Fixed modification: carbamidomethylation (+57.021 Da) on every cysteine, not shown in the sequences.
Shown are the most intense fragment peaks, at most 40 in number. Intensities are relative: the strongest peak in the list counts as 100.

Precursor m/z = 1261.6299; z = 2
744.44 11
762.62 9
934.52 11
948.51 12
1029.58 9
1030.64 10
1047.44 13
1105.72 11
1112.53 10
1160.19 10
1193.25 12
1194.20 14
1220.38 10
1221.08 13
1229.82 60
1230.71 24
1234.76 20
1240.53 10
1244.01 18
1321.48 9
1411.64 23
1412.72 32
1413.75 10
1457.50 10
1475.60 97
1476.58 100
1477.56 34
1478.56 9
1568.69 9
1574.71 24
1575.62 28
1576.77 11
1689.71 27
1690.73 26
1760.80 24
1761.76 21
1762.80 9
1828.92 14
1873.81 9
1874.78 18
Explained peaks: 1476.58 = y_13 M+1; 1475.60 = y_13; 1575.62 = y_14 M+1; 1689.71 = y_15; 1690.73 = y_15 M+1; 1574.71 = y_14; 1760.80 = y_16; 1761.76 = y_16 M+1; 1828.92 = b_17; 1047.44 = b_10; 948.51 = b_9; 744.44 = b_7-H2O; 1220.38 = y_10; 1160.19 = b_21++; 1029.58 = b_10-H2O or y_19++; 1873.81 = y_17; 1321.48 = y_11; 1568.69 = b_15
Sequences that fit:
  TTYVLALADVPGTHEFLLM(+15.99)DDGK | 99%
Molecular formula: C113H176N26O37S | Share of listed intensity explained: 55% | Cleavages seen: 10 of 22 | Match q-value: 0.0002 | Source protein: Sedoheptulose-1,7-bisphosphatase, chloroplastic (KP509_06G067900, A0A8T2ULA7) | Neutral mass: 2521.245 Da | Stretches of unproven order: T1-A6, P11-G12, H14-E15, F16-L17, L18-D21, G22-K23

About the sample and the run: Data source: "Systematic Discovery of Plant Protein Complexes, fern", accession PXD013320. In terms of species, the sample is from Ceratopteris richardii. Conditions of this sample: run type: fraction series; material: frond extract; extract: native extract, size exclusion chromatography. The proteins underwent trypsin digestion. The instrument was Orbitrap Fusion. Expect fragment mass errors of up to 0.5 m/z.